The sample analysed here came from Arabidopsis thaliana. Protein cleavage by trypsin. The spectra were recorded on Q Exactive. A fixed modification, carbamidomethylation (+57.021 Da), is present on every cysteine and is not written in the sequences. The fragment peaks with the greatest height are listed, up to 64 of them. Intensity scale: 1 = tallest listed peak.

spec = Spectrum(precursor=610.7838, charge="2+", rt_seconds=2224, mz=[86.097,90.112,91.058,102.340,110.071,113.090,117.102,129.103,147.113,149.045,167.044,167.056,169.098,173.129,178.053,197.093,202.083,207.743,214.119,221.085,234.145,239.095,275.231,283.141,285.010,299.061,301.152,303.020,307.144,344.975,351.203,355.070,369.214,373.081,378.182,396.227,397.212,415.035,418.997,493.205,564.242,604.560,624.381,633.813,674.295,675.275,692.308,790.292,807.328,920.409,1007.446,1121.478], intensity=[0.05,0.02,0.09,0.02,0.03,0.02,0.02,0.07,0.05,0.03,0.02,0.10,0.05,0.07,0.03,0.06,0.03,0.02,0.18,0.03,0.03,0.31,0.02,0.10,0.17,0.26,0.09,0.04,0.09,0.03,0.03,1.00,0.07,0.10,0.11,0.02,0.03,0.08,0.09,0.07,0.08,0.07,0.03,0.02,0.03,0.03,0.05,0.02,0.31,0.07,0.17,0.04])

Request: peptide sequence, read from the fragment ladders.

Precursor m/z 610.7838 at 2+ works out to 1219.553 Da neutral mass.

y series | from C-terminus | start H2O + H+ (19.018):
y1 147.113: +128.095 = K
y2 307.144: +160.031 = C(+57.02)
y3 378.182: +71.038 = A
y4 493.205: +115.023 = D
y5 564.242: +71.037 = A
y6 692.308: +128.066 = Q
y7 807.328: +115.020 = D
y8 920.409: +113.081 = L/I
y9 1007.446: +87.037 = S
y10 1121.478: +114.032 = N
Step from the final y ion to the whole peptide (MH+): 99.08 = V

Take a proton (1.007) as the start and read the b series from the N-terminus:
b2 214.119: +213.112 = a gap, perhaps G + R, or N + V
b3 301.152: +87.033 = S

Peptide matched to the spectrum: VNSIDQADACK, computed mass 1219.550 Da. Caveat: nothing in these steps tells L from I.

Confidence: 0.99
Marked peaks:
807.328  y(7)
214.119  b(2)
1007.446  y(9)
378.182  y(3)
283.141  b(3)-H2O
301.152  b(3)
307.144  y(2)
564.242  y(5)
129.103  y(1)-H2O
920.409  y(8)
493.205  y(4)
197.093  b(2)-NH3
147.113  y(1)
692.308  y(6)
86.097  imm L/I
1121.478  y(10)
397.212  b(4)-NH3
675.275  y(6)-NH3
674.295  y(6)-H2O
396.227  b(4)-H2O
790.292  y(7)-NH3